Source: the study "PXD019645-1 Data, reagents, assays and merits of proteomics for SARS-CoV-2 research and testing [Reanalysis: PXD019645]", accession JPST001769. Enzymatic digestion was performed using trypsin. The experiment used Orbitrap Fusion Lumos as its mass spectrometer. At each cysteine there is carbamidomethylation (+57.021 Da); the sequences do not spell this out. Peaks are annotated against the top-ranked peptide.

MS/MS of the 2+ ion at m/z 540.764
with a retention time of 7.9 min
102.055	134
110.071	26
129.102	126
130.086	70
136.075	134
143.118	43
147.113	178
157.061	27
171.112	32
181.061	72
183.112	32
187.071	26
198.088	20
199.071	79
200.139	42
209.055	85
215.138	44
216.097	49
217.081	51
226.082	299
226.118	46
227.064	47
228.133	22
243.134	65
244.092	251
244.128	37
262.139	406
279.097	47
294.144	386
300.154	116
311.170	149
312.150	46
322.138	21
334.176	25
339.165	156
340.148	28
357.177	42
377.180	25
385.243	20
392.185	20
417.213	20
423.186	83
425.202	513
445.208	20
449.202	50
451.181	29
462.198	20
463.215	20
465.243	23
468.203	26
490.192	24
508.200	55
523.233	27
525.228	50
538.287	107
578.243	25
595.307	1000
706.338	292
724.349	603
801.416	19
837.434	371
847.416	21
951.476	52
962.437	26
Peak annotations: y1 +K at 147.113 | y2 +D at 262.139 | y3 +Y at 425.202 | y4 +L at 538.287 | y5 +G at 595.307 | y6 +E at 724.349 | y7 +L at 837.434 | y8 +N at 951.476 | b2 +EN at 244.092 | b3 +L at 357.177 | y1-H2O at 129.102 | y1-NH3 at 130.086 | y2-H2O at 244.128 | y6-H2O at 706.338 | b2-H2O at 226.082 | b2-NH3 at 227.064 | b3-H2O at 339.165 | b3-NH3 at 340.148 | b4-H2O at 468.203 | b5-H2O at 525.228 | a1 at 102.055 | a2 at 216.097 | internal GL-CO at 143.118 | internal GL at 171.112 | internal EG at 187.071 | internal NL-CO at 200.139 | internal LE-CO at 215.138 | internal NL at 228.133 | internal LE at 243.134 | internal YD at 279.097 | internal LEG at 300.154 | internal GLY at 334.176 | internal GLYD at 449.202 | internal EGLY at 463.215 | immonium Y at 136.075
Sequence: ENLEGLYDK
Probability correct: 99%
Modified residues: none; Calculated monoisotopic mass: 1079.5135 Da; Matched intensity: 79%; Observed mass: 1079.513 Da